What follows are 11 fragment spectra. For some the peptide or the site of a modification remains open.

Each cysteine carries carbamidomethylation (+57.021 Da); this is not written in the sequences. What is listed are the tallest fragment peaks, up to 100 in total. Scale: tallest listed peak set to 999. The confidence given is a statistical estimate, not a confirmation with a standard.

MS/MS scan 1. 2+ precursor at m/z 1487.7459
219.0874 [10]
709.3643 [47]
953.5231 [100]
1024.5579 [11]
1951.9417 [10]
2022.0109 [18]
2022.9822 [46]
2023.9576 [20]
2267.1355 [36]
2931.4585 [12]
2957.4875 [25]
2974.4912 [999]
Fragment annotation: 709.3643 [y7], 2022.0109 [y20], 953.5231 [b8], 1024.5579 [b9], 2974.4912 [precursor]
Likeliest peptide: LFPRPVQDAPPMYTAVVGNPDSYAAAAR
Probability: 60%
Not ruled out: another sequence or form, probability 40%

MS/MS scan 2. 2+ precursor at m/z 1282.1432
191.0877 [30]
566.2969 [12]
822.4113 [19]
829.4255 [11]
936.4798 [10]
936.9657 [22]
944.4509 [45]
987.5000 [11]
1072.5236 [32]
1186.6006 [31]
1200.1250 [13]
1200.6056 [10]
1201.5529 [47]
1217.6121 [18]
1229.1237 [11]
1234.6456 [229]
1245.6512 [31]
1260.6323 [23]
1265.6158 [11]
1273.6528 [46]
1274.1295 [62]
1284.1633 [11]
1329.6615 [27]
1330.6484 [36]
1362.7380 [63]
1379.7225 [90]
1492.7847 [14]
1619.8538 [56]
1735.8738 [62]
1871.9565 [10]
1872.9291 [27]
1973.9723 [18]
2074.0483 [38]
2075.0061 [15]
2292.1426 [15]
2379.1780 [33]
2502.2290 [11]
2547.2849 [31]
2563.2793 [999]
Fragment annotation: 566.2969 [y4], 822.4113 [y6], 1234.6456 [y10], 1362.7380 [y11], 1619.8538 [y13], 1871.9565 [y15], 936.4798 [y15++], 2074.0483 [y17], 2292.1426 [y19], 2379.1780 [y20], 829.4255 [b8], 944.4509 [b9], 1072.5236 [b10], 1201.5529 [b11], 1329.6615 [b12], 1217.6121 [y10-NH3], 1186.6006 [b21-NH3++], 1273.6528 [precursor-NH3++]
Likeliest peptide: IASFATTHDQEKPTTLQQYVER
Probability: 99%
Not ruled out: none found
Residues the ladder does not order: I1-A2, F4-A5, P13-L16, Y19-R22

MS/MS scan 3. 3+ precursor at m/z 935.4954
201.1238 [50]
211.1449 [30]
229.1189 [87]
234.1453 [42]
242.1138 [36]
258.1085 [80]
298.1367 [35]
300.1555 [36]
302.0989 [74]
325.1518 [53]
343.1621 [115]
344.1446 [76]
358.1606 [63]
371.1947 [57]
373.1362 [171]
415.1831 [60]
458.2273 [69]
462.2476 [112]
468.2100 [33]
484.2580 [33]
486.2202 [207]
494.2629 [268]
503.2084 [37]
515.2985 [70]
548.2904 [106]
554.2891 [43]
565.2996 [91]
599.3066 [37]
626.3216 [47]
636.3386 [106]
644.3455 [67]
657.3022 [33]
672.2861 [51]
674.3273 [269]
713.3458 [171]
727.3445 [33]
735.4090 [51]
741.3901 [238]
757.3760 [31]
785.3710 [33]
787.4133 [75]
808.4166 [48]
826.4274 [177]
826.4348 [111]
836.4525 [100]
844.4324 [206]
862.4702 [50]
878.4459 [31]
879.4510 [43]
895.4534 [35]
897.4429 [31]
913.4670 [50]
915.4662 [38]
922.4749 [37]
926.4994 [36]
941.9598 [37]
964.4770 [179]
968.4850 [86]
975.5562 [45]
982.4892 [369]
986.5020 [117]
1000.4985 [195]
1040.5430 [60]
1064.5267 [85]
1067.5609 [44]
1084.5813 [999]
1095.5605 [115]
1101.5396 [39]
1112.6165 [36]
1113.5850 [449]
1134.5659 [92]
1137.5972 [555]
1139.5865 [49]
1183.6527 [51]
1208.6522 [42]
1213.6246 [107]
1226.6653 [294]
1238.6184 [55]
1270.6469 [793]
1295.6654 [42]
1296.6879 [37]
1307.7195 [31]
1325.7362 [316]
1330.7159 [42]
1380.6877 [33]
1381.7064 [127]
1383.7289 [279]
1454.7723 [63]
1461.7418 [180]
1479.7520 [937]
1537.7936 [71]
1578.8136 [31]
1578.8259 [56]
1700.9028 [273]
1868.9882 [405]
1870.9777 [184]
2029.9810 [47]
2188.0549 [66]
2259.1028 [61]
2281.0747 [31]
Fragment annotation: 234.1453 [y2], 494.2629 [y4], 565.2996 [y5], 636.3386 [y6], 735.4090 [y7], 836.4525 [y8], 1040.5430 [y10], 1137.5972 [y11], 1295.6654 [y13], 1479.7520 [y15], 1578.8136 [y16], 503.2084 [b5], 713.3458 [b7], 826.4274 [b8], 913.4670 [b9], 1000.4985 [b10], 1113.5850 [b11], 1226.6653 [b12], 1325.7362 [b13], 1461.7418 [y15-H2O], 808.4166 [b8-H2O], 895.4534 [b9-H2O], 982.4892 [b10-H2O], 1095.5605 [b11-H2O], 548.2904 [b11-H2O++], 1208.6522 [b12-H2O], 1307.7195 [b13-H2O], 242.1138 [int(GSP)], 343.1621 [int(PSGT)]
Likeliest peptide: KDDGSPLISSIIVPSGTPGFTVAAPYSK
Probability: 99%
Not ruled out: none found
Residues the ladder does not order: K1-S5, P6-L7, P14-S15, G16-T17, G19-F20, P25-Y26, S27-K28

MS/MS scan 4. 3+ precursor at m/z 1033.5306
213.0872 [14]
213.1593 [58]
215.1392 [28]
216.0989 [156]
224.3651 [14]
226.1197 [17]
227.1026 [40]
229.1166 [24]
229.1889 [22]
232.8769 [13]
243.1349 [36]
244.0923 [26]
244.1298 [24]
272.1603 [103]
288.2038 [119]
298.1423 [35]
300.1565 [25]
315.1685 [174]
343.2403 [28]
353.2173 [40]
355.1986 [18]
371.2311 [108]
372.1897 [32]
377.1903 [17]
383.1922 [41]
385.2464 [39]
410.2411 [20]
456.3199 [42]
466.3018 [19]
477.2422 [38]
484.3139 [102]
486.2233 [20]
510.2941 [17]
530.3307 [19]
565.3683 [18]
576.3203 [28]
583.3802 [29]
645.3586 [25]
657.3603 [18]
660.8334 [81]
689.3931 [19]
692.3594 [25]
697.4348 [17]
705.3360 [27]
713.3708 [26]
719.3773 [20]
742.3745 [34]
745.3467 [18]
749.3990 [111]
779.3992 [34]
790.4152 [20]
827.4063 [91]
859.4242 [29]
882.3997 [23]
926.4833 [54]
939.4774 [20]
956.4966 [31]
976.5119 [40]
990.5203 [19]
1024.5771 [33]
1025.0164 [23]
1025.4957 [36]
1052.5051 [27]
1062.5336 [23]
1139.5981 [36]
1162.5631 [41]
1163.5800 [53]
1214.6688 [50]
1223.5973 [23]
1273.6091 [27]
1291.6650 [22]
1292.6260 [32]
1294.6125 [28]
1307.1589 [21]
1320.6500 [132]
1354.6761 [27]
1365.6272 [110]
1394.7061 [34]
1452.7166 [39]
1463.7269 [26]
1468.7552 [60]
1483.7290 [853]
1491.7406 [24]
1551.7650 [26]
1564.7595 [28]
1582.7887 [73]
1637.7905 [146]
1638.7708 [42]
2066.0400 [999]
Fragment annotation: 827.4063 [y8], 1223.5973 [y12], 1320.6500 [y13], 660.8334 [y13++], 1307.1589 [y26++]
Likeliest peptide: WVTVGSPSQPGVEIVLEPPLADPNASPADR
Probability: 60%
Not ruled out: GEVISSTFDRPAEDHTTVAELAIERAKR, probability 15%; another sequence or form, probability 25%
The evidence is split between these peptides.

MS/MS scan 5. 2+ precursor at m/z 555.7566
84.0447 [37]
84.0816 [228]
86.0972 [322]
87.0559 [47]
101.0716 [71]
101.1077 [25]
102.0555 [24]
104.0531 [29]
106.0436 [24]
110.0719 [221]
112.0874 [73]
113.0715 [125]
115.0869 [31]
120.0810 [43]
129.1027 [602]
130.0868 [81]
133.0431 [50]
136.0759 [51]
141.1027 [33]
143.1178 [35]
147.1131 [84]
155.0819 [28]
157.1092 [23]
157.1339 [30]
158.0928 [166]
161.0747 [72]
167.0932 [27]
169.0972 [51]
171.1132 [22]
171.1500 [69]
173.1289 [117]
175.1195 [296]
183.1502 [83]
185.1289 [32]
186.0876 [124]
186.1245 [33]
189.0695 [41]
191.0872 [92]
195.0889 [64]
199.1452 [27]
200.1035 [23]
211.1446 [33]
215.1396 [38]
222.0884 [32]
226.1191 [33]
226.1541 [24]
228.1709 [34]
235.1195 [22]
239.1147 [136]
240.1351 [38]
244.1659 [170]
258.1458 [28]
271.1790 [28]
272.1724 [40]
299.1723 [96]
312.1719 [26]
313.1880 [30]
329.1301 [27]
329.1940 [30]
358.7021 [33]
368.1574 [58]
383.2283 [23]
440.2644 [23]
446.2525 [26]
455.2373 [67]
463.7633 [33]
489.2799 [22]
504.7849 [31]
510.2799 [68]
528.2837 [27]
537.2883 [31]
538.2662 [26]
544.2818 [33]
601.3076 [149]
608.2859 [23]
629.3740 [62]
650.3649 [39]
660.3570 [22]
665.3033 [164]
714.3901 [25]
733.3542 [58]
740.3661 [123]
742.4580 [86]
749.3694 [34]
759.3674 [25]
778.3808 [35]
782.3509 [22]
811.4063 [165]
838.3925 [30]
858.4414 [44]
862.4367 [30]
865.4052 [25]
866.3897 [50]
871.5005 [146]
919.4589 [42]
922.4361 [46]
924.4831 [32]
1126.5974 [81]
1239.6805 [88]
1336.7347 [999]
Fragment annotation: 175.1195 [y1], 608.2859 [y5], 665.3033 [y6], 778.3808 [y7], 865.4052 [y8], 922.4361 [y9], 189.0695 [b2], 157.1092 [y1-H2O], 158.0928 [y1-NH3], 544.2818 [y5-CH4SO], 601.3076 [y6-CH4SO], 714.3901 [y7-CH4SO], 858.4414 [y9-CH4SO], 161.0747 [a2], 84.0447 [imm Q-NH3], 86.0972 [imm L/I], 101.0716 [imm Q], 104.0531 [imm M], 112.0874 [imm R-NH3]
Likeliest peptide: GMGSLGAM[Oxidation]QSR
Probability: 99%
Not ruled out: none found
Residues the ladder does not order: G1-M2, A7-S10

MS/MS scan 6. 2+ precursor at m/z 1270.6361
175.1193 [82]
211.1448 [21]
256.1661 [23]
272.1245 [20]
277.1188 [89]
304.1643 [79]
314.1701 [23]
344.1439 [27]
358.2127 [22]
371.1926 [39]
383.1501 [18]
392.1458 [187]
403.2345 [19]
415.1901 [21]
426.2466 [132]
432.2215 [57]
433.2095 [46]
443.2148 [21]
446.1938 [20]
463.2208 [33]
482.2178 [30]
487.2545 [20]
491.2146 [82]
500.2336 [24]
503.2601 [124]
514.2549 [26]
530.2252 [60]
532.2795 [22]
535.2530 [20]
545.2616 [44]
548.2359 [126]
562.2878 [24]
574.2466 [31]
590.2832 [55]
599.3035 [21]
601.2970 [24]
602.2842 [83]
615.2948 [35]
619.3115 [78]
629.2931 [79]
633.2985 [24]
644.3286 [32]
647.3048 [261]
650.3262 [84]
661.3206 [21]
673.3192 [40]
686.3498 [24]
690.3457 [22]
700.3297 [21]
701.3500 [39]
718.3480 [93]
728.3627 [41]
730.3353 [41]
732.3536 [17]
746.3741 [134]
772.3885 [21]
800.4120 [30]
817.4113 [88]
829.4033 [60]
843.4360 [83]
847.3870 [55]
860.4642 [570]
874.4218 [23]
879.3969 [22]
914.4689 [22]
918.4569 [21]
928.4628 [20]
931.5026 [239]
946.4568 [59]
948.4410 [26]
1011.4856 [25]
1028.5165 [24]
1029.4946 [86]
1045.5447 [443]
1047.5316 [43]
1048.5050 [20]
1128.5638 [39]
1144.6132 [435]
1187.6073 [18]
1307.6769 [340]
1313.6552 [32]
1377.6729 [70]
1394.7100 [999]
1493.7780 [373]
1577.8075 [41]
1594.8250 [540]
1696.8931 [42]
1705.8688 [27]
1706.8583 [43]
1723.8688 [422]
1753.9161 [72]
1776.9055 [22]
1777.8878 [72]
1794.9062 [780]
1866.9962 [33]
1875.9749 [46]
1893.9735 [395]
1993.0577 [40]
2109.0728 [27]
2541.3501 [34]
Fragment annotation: 175.1193 [y1], 432.2215 [y3], 503.2601 [y4], 650.3262 [y5], 860.4642 [y7], 931.5026 [y8], 1045.5447 [y9], 1144.6132 [y10], 1307.6769 [y11], 1394.7100 [y12], 1493.7780 [y13], 1594.8250 [y14], 1723.8688 [y15], 1794.9062 [y16], 1893.9735 [y17], 1993.0577 [y18], 304.1643 [b3], 433.2095 [b4], 548.2359 [b5], 647.3048 [b6], 746.3741 [b7], 817.4113 [b8], 946.4568 [b9], 2109.0728 [b20], 633.2985 [y5-NH3], 843.4360 [y7-NH3], 914.4689 [y8-NH3], 1028.5165 [y9-NH3], 1377.6729 [y12-NH3], 1577.8075 [y14-NH3], 1705.8688 [y15-H2O], 1776.9055 [y16-H2O], 1875.9749 [y17-H2O], 530.2252 [b5-H2O], 629.2931 [b6-H2O], 728.3627 [b7-H2O], 1029.4946 [b10-H2O], 1128.5638 [b11-H2O], 619.3115 [a6], 918.4569 [a9], 211.1448 [int(PL)], 277.1188 [int(FE)], 314.1701 [int(DVV)], 344.1439 [int(EDV)], 358.2127 [int(PLF)], 392.1458 [int(FED)], 443.2148 [int(EDVV)], 491.2146 [int(VFED)], 686.3498 [int(PLFAQE)], 1706.8583 [y15-H2O M+1]
Likeliest peptide: GVFEDVVAETVSYVNAPLFAQER
Probability: 99%
Not ruled out: none found
Residues the ladder does not order: G1-F3, P17-L18, Q21-E22

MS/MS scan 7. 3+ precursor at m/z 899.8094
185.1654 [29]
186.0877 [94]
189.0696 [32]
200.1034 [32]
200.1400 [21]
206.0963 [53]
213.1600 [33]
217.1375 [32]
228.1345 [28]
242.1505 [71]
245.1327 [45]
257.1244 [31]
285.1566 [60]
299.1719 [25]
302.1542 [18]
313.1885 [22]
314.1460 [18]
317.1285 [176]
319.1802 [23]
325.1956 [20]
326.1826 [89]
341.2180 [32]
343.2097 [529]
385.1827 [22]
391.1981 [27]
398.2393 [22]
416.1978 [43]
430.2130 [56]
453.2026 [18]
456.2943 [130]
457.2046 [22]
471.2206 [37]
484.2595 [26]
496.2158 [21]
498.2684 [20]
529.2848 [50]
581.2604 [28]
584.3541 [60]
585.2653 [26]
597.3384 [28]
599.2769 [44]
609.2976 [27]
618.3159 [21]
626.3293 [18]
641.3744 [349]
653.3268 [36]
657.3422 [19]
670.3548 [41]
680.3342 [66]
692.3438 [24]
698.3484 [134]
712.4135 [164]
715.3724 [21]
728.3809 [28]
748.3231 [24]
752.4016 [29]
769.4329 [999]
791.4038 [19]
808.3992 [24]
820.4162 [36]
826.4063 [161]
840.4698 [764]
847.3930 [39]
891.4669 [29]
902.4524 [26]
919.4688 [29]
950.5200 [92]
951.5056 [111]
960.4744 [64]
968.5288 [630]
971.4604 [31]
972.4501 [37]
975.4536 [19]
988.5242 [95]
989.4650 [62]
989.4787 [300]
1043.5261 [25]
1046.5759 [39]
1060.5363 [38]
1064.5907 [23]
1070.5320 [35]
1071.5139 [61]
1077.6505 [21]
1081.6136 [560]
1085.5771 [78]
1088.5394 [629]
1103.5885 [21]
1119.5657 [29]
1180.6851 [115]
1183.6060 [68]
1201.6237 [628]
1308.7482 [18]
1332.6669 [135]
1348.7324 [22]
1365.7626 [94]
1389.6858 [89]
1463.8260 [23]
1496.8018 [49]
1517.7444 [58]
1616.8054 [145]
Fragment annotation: 343.2097 [y3], 456.2943 [y4], 584.3541 [y5], 641.3744 [y6], 712.4135 [y7], 769.4329 [y8], 840.4698 [y9], 968.5288 [y10], 1081.6136 [y11], 1180.6851 [y12], 1308.7482 [y13], 1365.7626 [y14], 1496.8018 [y15], 242.1505 [b3], 299.1719 [b4], 471.2206 [b6], 599.2769 [b7], 698.3484 [b8], 826.4063 [b9], 989.4650 [b10], 1088.5394 [b11], 1201.6237 [b12], 1332.6669 [b13], 1389.6858 [b14], 1517.7444 [b15], 1616.8054 [b16], 326.1826 [y3-NH3], 752.4016 [y8-NH3], 951.5056 [y10-NH3], 1064.5907 [y11-NH3], 1348.7324 [y14-NH3], 680.3342 [b8-H2O], 808.3992 [b9-H2O], 971.4604 [b10-H2O], 972.4501 [b10-NH3], 1070.5320 [b11-H2O], 1071.5139 [b11-NH3], 1183.6060 [b12-H2O], 670.3548 [a8], 185.1654 [int(VI-CO)], 186.0877 [int(GQ)], 189.0696 [int(MG)], 200.1034 [int(QA)], 200.1400 [int(QV-CO)], 213.1600 [int(VI)], 217.1375 [int(IM-CO)], 228.1345 [int(QV)], 245.1327 [int(IM)], 257.1244 [int(QAG)], 285.1566 [int(GQV)], 302.1542 [int(IMG)], 313.1885 [int(LQA)], 314.1460 [int(GAGQ)], 317.1285 [int(MGQ)], 341.2180 [int(QVL)], 391.1981 [int(VQY)], 398.2393 [int(GQVL)], 416.1978 [int(MGQV)], 430.2130 [int(IMGQ)]
Likeliest peptide: AGIGGDQVQYVIMGQVLQAGAGQIPAR
Probability: 99%
Not ruled out: none found
Residues the ladder does not order: A1-I3, G5-D6, P25-R27

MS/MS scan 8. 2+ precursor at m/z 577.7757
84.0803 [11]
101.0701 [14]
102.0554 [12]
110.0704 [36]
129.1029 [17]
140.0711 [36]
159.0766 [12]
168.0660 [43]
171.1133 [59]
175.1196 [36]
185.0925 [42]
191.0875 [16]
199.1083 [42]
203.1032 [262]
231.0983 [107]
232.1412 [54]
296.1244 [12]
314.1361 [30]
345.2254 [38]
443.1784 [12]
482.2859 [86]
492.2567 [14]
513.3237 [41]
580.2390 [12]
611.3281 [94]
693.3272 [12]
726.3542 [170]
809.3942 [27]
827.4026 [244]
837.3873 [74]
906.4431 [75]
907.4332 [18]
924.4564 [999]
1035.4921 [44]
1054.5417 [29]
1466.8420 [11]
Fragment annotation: 175.1196 [y1], 232.1412 [y2], 345.2254 [y3], 482.2859 [y4], 611.3281 [y5], 726.3542 [y6], 827.4026 [y7], 924.4564 [y8], 231.0983 [b2], 809.3942 [y7-H2O], 906.4431 [y8-H2O], 907.4332 [y8-NH3], 1035.4921 [y9-H2O], 203.1032 [a2], 171.1133 [int(LG)], 199.1083 [int(PT)], 296.1244 [int(PTD-H2O)], 314.1361 [int(PTD)], 443.1784 [int(EPTD)], 580.2390 [int(PTDEH)], 693.3272 [int(PTDEHL)], 102.0554 [imm E], 110.0704 [imm H]
Likeliest peptide: TEPTDEHLGR
Probability: 99%
Not ruled out: none found
Residues the ladder does not order: T1-E2

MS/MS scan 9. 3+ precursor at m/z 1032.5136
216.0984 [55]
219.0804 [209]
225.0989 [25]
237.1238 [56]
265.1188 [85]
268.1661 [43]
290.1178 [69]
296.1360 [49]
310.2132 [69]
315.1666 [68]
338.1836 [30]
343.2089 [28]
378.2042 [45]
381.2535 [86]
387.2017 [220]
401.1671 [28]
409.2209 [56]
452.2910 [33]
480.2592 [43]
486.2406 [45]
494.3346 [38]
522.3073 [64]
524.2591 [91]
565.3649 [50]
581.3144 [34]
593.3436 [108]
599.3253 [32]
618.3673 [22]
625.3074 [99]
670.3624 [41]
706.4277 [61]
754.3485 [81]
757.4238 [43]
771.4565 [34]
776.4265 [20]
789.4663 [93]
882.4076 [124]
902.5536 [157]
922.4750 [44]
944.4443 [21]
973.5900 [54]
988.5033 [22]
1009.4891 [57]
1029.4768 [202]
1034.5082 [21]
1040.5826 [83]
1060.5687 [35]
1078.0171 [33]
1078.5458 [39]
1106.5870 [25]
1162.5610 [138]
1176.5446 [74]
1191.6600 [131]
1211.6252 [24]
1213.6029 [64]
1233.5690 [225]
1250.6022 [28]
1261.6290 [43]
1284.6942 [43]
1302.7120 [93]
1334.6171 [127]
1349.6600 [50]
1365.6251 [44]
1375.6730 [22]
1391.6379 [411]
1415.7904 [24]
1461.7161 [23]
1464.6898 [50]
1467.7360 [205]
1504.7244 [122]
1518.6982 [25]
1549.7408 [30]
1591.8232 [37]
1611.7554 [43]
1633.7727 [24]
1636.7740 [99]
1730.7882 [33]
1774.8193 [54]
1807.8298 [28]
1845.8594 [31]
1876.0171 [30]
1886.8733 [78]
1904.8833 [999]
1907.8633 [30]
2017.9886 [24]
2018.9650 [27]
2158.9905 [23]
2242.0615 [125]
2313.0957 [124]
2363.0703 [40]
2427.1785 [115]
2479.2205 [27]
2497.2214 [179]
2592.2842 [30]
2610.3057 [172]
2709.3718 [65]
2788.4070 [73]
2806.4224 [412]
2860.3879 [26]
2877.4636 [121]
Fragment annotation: 387.2017 [y3], 524.2591 [y4], 625.3074 [y5], 754.3485 [y6], 882.4076 [y7], 1029.4768 [y8], 1176.5446 [y9], 1233.5690 [y10], 1334.6171 [y11], 1391.6379 [y12], 1504.7244 [y13], 1633.7727 [y14], 1807.8298 [y16], 1904.8833 [y17], 1009.4891 [y18++], 1078.0171 [y19++], 2242.0615 [y20], 2313.0957 [y21], 1213.6029 [y22++], 2497.2214 [y23], 2610.3057 [y24], 2877.4636 [y27], 219.0804 [b2], 290.1178 [b3], 486.2406 [b5], 599.3253 [b6], 670.3624 [b7], 1191.6600 [b12], 1591.8232 [b16], 1886.8733 [y17-H2O], 2479.2205 [y23-H2O], 2592.2842 [y24-H2O], 581.3144 [b6-H2O], 1060.5687 [b11-H2O], 2788.4070 [b27-H2O], 216.0984 [int(GTG)], 225.0989 [int(SH)], 268.1661 [int(APV)], 296.1360 [int(ASH)], 310.2132 [int(PVL)], 338.1836 [int(SHI)], 381.2535 [int(APVL)], 401.1671 [int(PSSE)], 409.2209 [int(LASH)], 494.3346 [int(PVLAL)]
Likeliest peptide: SMAPVLALASHIPSSEIGTGFFQETHPDR
Probability: 99%
Not ruled out: none found
Residues the ladder does not order: S1-M2, P4-V5, P27-R29

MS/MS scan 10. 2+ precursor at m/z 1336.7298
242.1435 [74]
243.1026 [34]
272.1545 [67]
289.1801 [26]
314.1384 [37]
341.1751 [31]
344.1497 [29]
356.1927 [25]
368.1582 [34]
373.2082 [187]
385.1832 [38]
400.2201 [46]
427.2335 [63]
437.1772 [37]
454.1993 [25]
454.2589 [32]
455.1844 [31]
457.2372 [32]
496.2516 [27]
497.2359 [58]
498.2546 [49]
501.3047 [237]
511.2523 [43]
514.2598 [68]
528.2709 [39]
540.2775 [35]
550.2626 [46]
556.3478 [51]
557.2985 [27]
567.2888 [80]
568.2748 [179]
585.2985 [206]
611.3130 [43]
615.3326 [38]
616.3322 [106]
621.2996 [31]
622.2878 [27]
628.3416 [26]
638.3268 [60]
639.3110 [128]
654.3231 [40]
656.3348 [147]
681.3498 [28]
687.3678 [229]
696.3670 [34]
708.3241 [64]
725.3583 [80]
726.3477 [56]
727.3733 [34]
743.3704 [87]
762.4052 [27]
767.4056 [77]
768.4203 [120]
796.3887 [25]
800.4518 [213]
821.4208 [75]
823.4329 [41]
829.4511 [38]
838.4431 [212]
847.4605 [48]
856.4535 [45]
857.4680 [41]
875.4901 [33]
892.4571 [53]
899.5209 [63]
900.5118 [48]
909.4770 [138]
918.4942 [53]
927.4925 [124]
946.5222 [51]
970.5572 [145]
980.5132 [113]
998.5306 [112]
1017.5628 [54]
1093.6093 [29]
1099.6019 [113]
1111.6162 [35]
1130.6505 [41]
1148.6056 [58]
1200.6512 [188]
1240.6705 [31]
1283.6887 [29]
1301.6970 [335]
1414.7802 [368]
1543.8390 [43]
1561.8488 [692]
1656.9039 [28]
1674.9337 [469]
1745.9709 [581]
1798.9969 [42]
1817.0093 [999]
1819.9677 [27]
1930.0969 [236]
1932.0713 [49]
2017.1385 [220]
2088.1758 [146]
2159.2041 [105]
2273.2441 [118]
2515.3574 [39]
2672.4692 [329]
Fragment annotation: 373.2082 [y3], 501.3047 [y4], 616.3322 [y5], 687.3678 [y6], 800.4518 [y7], 899.5209 [y8], 970.5572 [y9], 1099.6019 [y10], 1200.6512 [y11], 1301.6970 [y12], 1414.7802 [y13], 1561.8488 [y14], 1674.9337 [y15], 1745.9709 [y16], 1817.0093 [y17], 1930.0969 [y18], 2017.1385 [y19], 2088.1758 [y20], 2159.2041 [y21], 2273.2441 [y22], 400.2201 [b4], 514.2598 [b5], 585.2985 [b6], 656.3348 [b7], 743.3704 [b8], 856.4535 [b9], 927.4925 [b10], 998.5306 [b11], 1111.6162 [b12], 1283.6887 [y12-H2O], 1543.8390 [y14-H2O], 829.4511 [y15-NH3++], 1798.9969 [y17-H2O], 496.2516 [b5-H2O], 497.2359 [b5-NH3], 567.2888 [b6-H2O], 568.2748 [b6-NH3], 638.3268 [b7-H2O], 639.3110 [b7-NH3], 725.3583 [b8-H2O], 726.3477 [b8-NH3], 838.4431 [b9-H2O], 909.4770 [b10-H2O], 980.5132 [b11-H2O], 1093.6093 [b12-H2O], 1240.6705 [b13-H2O], 628.3416 [a7], 2672.4692 [precursor], 356.1927 [int(LQN)], 385.1832 [int(QNAA)], 427.2335 [int(ALQN)]
Likeliest peptide: SALQNAASIAALFLTTEAVIADKPEK
Probability: 99%
Not ruled out: none found
Residues the ladder does not order: S1-Q4, P24-K26

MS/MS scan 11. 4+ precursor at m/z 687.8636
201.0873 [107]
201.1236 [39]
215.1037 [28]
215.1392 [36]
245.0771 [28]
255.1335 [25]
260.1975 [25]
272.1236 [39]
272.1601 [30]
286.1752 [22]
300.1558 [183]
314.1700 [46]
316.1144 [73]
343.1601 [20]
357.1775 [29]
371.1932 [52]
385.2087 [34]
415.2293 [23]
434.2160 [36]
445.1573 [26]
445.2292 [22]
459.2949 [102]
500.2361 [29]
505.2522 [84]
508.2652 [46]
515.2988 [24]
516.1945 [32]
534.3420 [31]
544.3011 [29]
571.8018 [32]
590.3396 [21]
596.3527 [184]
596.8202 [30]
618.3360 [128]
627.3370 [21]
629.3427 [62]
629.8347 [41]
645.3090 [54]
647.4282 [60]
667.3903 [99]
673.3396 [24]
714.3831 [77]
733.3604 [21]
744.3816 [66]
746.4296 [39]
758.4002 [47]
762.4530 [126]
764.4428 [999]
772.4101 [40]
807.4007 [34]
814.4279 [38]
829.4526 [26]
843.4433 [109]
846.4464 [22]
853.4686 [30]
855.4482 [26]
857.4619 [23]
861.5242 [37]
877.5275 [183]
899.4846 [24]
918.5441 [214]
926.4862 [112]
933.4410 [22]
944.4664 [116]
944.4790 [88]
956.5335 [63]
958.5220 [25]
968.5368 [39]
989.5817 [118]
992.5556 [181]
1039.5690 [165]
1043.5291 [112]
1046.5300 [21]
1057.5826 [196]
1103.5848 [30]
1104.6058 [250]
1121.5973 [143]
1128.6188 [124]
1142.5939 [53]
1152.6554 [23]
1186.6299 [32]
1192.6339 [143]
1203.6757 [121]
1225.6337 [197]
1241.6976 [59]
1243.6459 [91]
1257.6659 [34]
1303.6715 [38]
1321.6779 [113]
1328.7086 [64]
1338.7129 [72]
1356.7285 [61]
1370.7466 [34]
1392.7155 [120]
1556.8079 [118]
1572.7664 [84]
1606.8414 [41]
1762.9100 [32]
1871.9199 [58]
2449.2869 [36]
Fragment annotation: 260.1975 [y2], 459.2949 [y5], 596.3527 [y6], 667.3903 [y7], 764.4428 [y8], 877.5275 [y9], 992.5556 [y10], 1121.5973 [y11], 1192.6339 [y12], 596.8202 [y12++], 1321.6779 [y13], 1392.7155 [y14], 1606.8414 [y16], 853.4686 [y17++], 2449.2869 [y24], 300.1558 [b3], 371.1932 [b4], 500.2361 [b5], 807.4007 [b8], 944.4664 [b9], 1043.5291 [b10], 1142.5939 [b11], 571.8018 [b11++], 1243.6459 [b12], 1356.7285 [b13], 714.3831 [b14++], 1556.8079 [b15], 814.4279 [b16++], 1871.9199 [b18], 1103.5848 [y11-H2O], 1303.6715 [y13-H2O], 1225.6337 [b12-H2O], 1338.7129 [b13-H2O], 272.1601 [a3], 201.0873 [int(AE)], 201.1236 [int(VT)], 215.1392 [int(TL)], 245.0771 [int(ED)], 272.1236 [int(AEA)], 286.1752 [int(TLA)], 314.1700 [int(LAE)], 316.1144 [int(AED)], 385.2087 [int(ALAE)], 434.2160 [int(PAHGA)], 445.1573 [int(EAED)], 445.2292 [int(VAHH)], 505.2522 [int(PAHGAA)]
Likeliest peptide: DALAEVAHHVVTLAEAEDLPAHGAALK
Probability: 99%
Not ruled out: none found
Residues the ladder does not order: D1-L3, V6-H8, G23-A25, L26-K27

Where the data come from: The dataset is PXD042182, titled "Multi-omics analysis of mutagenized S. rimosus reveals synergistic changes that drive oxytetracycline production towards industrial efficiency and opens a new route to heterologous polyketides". Taxonomy: Streptomyces rimosus subsp. rimosus. Peptides were generated by digestion with trypsin. MS used: Q Exactive HF. Note that fragments of known charge are reported as if singly charged.